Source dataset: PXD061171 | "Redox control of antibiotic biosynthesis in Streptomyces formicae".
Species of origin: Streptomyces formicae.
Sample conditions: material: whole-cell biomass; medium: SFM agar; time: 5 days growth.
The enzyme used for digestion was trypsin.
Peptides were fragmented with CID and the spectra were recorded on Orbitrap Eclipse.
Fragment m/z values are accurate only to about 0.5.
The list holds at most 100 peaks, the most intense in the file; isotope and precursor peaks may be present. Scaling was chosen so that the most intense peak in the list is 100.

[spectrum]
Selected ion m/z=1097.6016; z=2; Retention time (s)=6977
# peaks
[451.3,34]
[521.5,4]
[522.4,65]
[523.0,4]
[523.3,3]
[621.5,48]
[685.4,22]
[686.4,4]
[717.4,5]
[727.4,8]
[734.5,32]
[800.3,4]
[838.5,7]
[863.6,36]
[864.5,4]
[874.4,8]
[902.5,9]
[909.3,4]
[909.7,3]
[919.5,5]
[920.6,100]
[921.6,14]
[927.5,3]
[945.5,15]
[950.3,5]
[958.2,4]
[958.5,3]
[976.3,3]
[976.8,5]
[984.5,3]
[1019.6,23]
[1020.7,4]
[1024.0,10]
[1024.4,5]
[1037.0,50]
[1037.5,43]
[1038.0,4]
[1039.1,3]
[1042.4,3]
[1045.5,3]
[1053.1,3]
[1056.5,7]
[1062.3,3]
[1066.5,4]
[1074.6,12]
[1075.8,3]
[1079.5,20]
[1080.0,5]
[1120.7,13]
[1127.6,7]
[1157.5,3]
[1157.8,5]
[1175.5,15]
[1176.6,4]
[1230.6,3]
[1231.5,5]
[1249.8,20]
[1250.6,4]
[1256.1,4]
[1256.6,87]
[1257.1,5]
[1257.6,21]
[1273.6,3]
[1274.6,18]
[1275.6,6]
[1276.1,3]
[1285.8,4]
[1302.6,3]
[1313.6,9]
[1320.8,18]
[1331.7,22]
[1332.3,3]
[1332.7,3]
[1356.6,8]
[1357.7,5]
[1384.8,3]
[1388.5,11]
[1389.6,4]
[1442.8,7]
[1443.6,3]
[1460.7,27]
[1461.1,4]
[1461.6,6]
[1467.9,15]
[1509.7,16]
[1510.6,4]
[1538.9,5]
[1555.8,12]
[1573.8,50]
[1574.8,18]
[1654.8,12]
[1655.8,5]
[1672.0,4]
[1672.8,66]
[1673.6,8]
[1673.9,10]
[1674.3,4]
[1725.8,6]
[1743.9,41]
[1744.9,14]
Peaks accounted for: 451.3: y1, 522.4: y2, 621.5: y3, 717.4: y4-NH3, 727.4: b8, 734.5: y4, 863.6: y5, 864.5: y5 13C, 874.4: b9, 902.5: y6-H2O or y15-H2O++, 920.6: y6, 921.6: y6 13C, 927.5: b10-H2O, 945.5: b10, 1019.6: y7, 1020.7: y7 13C, 1056.5: b11-H2O, 1074.6: b11, 1120.7: y8, 1157.5: b12-H2O, 1175.5: b12, 1176.6: b12 13C, 1249.8: y9, 1250.6: y9 13C, 1256.6: b13-H2O, 1274.6: b13, 1275.6: b13 13C, 1313.6: b14-H2O, 1320.8: y10, 1331.7: b14, 1442.8: b15-H2O, 1460.7: b15, 1467.9: y11, 1538.9: y12, 1555.8: b16-H2O, 1573.8: b16, 1574.8: b16 13C, 1654.8: b17-H2O, 1655.8: b17-H2O 13C, 1672.8: b17, 1725.8: b18-H2O, 1743.9: b18, 1744.9: b18 13C
Best hit: DADAVLAAFAETVGEIVAK(tmtpro) (0.99)
Calculated monoisotopic mass: 2193.1854 Da
Error: +1.5 ppm
Explained intensity: 70%
Source protein: DNA-binding protein HU 1 (KY5_3107c, A0A291Q9G9)
Location: 20-38